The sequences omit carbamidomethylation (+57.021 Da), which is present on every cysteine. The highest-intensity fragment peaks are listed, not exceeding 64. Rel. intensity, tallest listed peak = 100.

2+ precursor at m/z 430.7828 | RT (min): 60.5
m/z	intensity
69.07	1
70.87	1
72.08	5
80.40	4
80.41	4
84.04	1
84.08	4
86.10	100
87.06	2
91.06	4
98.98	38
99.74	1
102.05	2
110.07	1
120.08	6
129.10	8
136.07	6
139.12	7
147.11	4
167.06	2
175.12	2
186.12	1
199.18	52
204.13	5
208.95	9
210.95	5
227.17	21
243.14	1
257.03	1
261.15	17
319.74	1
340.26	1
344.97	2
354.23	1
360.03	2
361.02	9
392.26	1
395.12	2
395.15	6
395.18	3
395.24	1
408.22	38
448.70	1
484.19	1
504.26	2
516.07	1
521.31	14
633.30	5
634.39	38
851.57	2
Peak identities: imm K-NH3 = 84.08 | imm L/I = 86.10 | imm F = 120.08 | y1-H2O = 129.10 | y1 = 147.11 | y2-H2O = 186.12 | a2 = 199.18 | y2 = 204.13 | b2 = 227.17 | y3-H2O = 243.14 | y3 = 261.15 | b3 = 340.26 | y4 = 408.22 | y5 = 521.31 | y6 = 634.39
Top candidate: LILIFGGK
P(correct): 99%
Mods: none; Chemical formula: C43H73N9O9; Bond coverage: 6 of 7; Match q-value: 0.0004; Neutral mass: 859.551 Da; Residues the ladder does not order: none

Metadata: Organism(s): Schistosoma mansoni. Sample details: material: esophageal fragment of adult worm; time: adult, 45 days after mouse infection. Digested with trypsin. The mass spectrometer used for acquisition was Q Exactive HF.